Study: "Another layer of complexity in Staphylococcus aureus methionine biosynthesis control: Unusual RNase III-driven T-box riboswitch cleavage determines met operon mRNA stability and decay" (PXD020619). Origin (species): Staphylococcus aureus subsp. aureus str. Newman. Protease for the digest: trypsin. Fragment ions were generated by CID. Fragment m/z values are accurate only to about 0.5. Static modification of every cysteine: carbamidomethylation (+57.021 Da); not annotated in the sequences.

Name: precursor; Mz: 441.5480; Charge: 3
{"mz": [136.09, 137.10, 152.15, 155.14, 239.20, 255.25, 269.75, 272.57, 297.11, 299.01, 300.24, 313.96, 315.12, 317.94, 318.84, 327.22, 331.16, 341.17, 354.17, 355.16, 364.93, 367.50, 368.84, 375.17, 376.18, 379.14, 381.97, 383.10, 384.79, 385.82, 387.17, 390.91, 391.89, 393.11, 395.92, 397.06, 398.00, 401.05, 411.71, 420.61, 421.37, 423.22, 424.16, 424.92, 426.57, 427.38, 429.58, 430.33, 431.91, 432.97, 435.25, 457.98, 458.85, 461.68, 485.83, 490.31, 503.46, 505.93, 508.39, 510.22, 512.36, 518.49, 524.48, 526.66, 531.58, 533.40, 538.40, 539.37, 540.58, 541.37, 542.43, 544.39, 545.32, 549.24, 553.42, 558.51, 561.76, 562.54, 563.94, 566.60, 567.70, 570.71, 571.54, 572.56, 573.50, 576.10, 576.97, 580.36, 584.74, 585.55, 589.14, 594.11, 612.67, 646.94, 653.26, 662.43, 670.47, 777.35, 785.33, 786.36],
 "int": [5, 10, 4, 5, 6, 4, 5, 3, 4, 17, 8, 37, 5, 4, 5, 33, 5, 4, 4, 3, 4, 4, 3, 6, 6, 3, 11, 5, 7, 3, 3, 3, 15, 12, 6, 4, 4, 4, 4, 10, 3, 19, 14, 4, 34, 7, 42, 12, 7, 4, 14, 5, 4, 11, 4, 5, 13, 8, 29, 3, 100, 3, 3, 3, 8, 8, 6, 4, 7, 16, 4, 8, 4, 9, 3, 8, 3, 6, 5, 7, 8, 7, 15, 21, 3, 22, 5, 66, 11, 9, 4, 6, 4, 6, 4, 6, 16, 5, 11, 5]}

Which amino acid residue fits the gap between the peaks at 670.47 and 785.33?
Spacing 114.86 -> aspartate (D), residue mass 115.03.

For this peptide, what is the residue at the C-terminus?
Lysine, K.

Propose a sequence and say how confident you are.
{"YK[+8.0142]THDENNSAK[+8.0142]": "99%"}

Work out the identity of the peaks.
137.10: y(1)-H2O, 155.14: y(1), 327.22: b(5) 2+, 391.89: b(6) 2+, 461.68: y(8) 2+, 503.46: y(9)-H2O 2+, 512.36: y(9) 2+, 538.40: b(4), 541.37: y(5), 542.43: y(5) isotope, 549.24: b(9) 2+, 571.54: y(10)-H2O 2+, 580.36: y(10) 2+, 584.74: b(10) 2+, 670.47: y(6), 785.33: y(7), 786.36: y(7) isotope

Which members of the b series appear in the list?
b4, b5, b6, b9 and b10.

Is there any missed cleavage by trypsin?
No, none.

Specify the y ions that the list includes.
y1, y5, y6, y7, y8, y9 and y10.